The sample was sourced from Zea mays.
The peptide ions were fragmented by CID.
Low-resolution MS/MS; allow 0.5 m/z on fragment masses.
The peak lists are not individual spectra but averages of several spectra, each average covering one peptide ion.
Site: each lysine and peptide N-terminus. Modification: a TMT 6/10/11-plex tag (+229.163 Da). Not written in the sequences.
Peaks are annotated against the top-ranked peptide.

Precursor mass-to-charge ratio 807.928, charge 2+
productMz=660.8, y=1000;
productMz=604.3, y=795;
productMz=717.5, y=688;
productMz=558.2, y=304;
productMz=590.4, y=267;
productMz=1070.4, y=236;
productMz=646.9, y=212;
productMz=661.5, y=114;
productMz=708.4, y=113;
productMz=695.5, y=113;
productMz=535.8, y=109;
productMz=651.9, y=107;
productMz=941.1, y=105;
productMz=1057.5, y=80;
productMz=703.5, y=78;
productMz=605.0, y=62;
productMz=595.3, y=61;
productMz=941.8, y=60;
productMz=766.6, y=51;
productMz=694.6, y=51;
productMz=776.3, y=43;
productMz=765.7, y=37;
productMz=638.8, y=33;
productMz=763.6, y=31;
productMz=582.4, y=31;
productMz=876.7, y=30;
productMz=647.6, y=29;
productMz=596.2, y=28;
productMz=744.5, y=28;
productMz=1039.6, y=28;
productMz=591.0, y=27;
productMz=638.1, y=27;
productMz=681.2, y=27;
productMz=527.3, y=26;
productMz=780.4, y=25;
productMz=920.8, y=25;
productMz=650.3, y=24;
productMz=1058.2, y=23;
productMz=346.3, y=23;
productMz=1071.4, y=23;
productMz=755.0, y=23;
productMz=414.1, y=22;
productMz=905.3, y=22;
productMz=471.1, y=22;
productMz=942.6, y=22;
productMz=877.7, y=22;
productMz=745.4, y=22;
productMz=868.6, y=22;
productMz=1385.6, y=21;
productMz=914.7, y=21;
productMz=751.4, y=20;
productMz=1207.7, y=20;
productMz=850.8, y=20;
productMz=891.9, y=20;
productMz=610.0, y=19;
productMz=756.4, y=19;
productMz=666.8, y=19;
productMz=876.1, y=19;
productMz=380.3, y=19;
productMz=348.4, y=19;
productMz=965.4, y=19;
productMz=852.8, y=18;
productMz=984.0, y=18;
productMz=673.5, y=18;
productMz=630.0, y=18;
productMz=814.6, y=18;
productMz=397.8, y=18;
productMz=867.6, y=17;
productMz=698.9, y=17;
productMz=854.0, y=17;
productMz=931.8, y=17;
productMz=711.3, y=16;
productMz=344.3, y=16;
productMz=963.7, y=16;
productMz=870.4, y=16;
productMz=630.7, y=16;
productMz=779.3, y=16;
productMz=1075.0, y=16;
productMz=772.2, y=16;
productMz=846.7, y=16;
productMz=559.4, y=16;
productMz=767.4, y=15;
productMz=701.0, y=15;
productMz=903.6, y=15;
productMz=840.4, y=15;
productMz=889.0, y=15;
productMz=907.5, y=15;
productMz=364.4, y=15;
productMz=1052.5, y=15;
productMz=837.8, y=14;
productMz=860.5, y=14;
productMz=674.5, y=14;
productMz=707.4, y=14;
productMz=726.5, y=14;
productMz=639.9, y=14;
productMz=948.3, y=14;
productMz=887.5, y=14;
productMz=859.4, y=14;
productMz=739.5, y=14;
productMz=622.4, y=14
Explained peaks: 660.8: b9++; 604.3: b8++; 717.5: b10++; 558.2: b3; 1070.4: b7; 708.4: b10-H2O++; 695.5: b4; 535.8: b7++; 651.9: b9-H2O++; 1057.5: y8; 776.3: b5-H2O; 1039.6: y8-H2O; 527.3: y4-H2O; 1071.4: b7 isotope; 559.4: b3 isotope
Candidates, best first:
* NVDHVFEHLLY | confident, 99%
Molecular formula: C73[13C]4H112N17[15N]O20 | Calculated mass: 1613.8405 Da